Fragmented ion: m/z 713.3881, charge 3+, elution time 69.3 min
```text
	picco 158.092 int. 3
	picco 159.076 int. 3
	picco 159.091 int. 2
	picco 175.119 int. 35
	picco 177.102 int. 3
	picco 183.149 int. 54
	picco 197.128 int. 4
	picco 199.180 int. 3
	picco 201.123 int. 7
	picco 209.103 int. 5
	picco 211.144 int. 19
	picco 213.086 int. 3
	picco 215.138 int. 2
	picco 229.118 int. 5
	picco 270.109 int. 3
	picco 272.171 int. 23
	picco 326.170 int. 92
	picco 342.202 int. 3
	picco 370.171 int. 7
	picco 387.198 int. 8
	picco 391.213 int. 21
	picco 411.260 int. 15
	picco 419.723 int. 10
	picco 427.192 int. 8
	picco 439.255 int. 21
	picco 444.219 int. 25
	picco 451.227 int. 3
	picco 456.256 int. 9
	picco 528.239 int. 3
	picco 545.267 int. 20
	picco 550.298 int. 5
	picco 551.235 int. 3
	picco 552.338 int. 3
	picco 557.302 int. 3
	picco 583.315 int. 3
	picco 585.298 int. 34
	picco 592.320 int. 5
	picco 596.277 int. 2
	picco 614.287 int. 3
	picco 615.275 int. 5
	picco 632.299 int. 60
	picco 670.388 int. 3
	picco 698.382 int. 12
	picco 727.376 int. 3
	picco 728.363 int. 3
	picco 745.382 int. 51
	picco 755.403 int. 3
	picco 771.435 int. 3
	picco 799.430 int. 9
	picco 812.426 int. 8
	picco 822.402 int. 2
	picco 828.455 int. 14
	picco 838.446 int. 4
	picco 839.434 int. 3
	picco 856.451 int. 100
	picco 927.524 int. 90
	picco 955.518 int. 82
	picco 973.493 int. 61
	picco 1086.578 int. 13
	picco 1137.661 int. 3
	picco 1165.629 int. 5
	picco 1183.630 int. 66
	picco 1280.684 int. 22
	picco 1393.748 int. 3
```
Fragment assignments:
m/z 158.092: y1-NH3
m/z 159.076: int. TG
m/z 175.119: y1
m/z 183.149: int. PI-CO
m/z 197.128: int. VP
m/z 201.123: int. IS
m/z 211.144: int. PI
m/z 213.086: int. PD
m/z 215.138: int. LT
m/z 229.118: int. ID
m/z 270.109: int. GPD
m/z 326.170: int. PID
m/z 342.202: int. IDI
m/z 370.171: y3-NH3
m/z 387.198: y3
m/z 391.213: b6-H2O^2
m/z 419.723: b7-H2O^2
m/z 427.192: y4-NH3
m/z 439.255: int. PIDI
m/z 444.219: y4
m/z 456.256: b3
m/z 528.239: y5-NH3
m/z 545.267: y5
m/z 552.338: int. PIDII
m/z 557.302: a4
m/z 583.315: y11-H2O^2
m/z 585.298: b4
m/z 592.320: y11^2
m/z 614.287: y6-H2O
m/z 615.275: y6-NH3
m/z 632.299: y6
m/z 670.388: a5
m/z 698.382: b5
m/z 727.376: y7-H2O
m/z 728.363: y7-NH3
m/z 745.382: y7
m/z 771.435: a6
m/z 799.430: b6
m/z 828.455: a7
m/z 838.446: b7-H2O
m/z 856.451: b7
m/z 927.524: a8
m/z 955.518: b8
m/z 973.493: y9
m/z 1086.578: y10
m/z 1165.629: y11-H2O
m/z 1183.630: y11
m/z 1280.684: b11
Putative peptide: (+57.02)-RIEELTGVPIDIISTGPDR (likely)
Observed mass: 2137.142 Da

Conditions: Sample: Escherichia coli. enzyme=trypsin. Instrument: Q Exactive, HCD.